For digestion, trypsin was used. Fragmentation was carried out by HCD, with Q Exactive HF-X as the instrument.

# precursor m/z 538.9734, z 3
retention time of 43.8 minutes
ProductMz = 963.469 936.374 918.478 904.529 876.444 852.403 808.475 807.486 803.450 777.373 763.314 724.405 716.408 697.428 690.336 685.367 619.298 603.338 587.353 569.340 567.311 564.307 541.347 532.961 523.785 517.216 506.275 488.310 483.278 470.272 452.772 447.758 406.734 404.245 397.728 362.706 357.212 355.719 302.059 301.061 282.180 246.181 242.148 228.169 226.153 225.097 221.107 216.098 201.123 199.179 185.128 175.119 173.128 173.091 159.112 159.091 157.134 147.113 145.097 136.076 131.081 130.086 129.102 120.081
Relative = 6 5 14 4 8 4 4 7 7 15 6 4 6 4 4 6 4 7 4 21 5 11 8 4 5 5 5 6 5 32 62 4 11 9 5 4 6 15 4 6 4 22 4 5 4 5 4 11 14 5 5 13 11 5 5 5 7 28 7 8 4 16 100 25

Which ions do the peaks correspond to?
[(129.102, "y1-H2O"), (130.086, "y1-NH3"), (147.113, "y1"), (228.169, "y2-H2O"), (246.181, "y2"), (357.212, "y3-H2O"), (397.728, "b7-H2O^2"), (406.734, "b7^2"), (470.272, "b4"), (488.310, "y4"), (523.785, "y9^2"), (541.347, "a5"), (564.307, "b10^2"), (569.340, "b5"), (603.338, "y5"), (685.367, "b12^2"), (803.450, "y7"), (918.478, "y8")]

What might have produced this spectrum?
1. RLAEVKDSLDIEVK (confidence 0.99)
Likely co-fragmented peptide: LAGLHDAILR, charge 2, m/z 539.82; its peaks: y1 175.119, b2 185.128, b3 242.148, y5 587.353, y6 724.405, b9 904.529